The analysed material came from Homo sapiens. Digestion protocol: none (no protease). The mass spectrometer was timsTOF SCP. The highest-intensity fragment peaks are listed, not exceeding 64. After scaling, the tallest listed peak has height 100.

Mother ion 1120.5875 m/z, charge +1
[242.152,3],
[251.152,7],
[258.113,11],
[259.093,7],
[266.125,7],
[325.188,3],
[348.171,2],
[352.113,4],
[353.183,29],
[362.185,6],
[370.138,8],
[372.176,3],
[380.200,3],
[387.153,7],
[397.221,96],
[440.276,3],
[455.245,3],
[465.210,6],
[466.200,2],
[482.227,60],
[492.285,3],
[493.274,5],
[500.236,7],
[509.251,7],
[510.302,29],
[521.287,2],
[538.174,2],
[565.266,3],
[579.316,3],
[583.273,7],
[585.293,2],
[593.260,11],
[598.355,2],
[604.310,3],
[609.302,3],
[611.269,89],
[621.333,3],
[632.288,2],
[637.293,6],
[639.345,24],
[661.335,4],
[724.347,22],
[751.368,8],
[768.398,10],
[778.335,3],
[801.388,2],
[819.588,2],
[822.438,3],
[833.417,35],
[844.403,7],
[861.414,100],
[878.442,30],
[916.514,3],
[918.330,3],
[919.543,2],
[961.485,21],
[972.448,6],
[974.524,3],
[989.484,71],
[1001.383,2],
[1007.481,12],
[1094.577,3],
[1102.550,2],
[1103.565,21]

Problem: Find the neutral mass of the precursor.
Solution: It comes to 1119.580 Da, via (m/z − 1.00728) × 1.

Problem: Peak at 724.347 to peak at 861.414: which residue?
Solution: The difference is 137.067, which corresponds to histidine (H), residue mass 137.059.

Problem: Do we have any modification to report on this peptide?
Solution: Yes. Mods: cyclisation to pyroglutamate on the N-terminus.

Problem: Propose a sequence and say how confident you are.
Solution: (-17.03)-QLQEELHQL 90%

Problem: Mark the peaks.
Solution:
| m/z | ion |
|---|---|
| 242.152 | y2-H2O |
| 251.152 | internal-LH |
| 258.113 | internal-QE |
| 259.093 | internal-EE |
| 266.125 | internal-HQ |
| 325.188 | a3 |
| 353.183 | b3 |
| 362.185 | internal-ELH-H2O |
| 372.176 | internal-EEL |
| 380.200 | internal-ELH |
| 387.153 | internal-QEE |
| 397.221 | y3 |
| 465.210 | b4-NH3 |
| 482.227 | b4 |
| 493.274 | y4-NH3 |
| 500.236 | internal-LQEE |
| 510.302 | y4 |
| 583.273 | a5 |
| 593.260 | b5-H2O |
| 611.269 | b5 |
| 621.333 | y5-H2O |
| 639.345 | y5 |
| 724.347 | b6 |
| 751.368 | y6-NH3 |
| 768.398 | y6 |
| 833.417 | a7 |
| 844.403 | b7-NH3 |
| 861.414 | b7 |
| 878.442 | y7-H2O |
| 961.485 | a8 |
| 972.448 | b8-NH3 |
| 989.484 | b8 |
| 1102.550 | precursor-H2O |

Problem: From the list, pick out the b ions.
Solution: b3, b4, b5, b6, b7 and b8.

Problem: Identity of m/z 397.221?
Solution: m/z: 397.221 | Ion: y3 | Description: the last 3 residues (HQL), charge 1+